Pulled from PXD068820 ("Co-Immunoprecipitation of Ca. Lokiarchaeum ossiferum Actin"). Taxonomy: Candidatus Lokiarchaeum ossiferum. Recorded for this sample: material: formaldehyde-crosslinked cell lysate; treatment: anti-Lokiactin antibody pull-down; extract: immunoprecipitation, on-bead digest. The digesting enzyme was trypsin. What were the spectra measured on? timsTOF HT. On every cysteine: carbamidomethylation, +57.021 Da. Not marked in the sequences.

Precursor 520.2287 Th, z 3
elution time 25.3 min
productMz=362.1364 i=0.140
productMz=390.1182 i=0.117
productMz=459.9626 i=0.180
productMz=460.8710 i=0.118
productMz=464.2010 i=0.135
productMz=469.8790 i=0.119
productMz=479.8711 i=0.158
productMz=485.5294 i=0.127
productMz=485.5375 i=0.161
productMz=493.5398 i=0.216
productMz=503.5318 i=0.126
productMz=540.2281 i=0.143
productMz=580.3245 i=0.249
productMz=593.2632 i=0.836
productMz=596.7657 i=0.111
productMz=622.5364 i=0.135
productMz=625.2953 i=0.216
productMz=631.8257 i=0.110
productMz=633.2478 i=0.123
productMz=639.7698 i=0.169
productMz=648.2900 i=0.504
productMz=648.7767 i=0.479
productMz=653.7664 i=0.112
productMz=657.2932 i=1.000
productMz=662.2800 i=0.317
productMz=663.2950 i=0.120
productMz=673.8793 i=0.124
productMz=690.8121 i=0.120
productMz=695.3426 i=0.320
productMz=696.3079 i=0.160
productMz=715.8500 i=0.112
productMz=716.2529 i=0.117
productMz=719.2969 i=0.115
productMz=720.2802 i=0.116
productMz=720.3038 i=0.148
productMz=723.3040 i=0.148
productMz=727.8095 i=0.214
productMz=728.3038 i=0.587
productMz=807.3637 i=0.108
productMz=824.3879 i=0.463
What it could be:
  NMQDM[+15.9949]VEDYRNK (good)
Share of listed intensity explained: 48%
Cleavages seen: 5 of 11
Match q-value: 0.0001
Source protein: Keratin, type II cytoskeletal 1 (KRT1, P04264)
Measured neutral mass: 1557.664 Da
Ion assignments: 580.3245 = y4, 695.3426 = y5, 824.3879 = y6, 593.2632 = y9++, 657.2932 = y10++, 807.3637 = y6-NH3, 625.2953 = y10-CH4SO++, 648.2900 = y10-H2O++, 648.7767 = y10-NH3++, 362.1364 = internal DM[+15.9949]V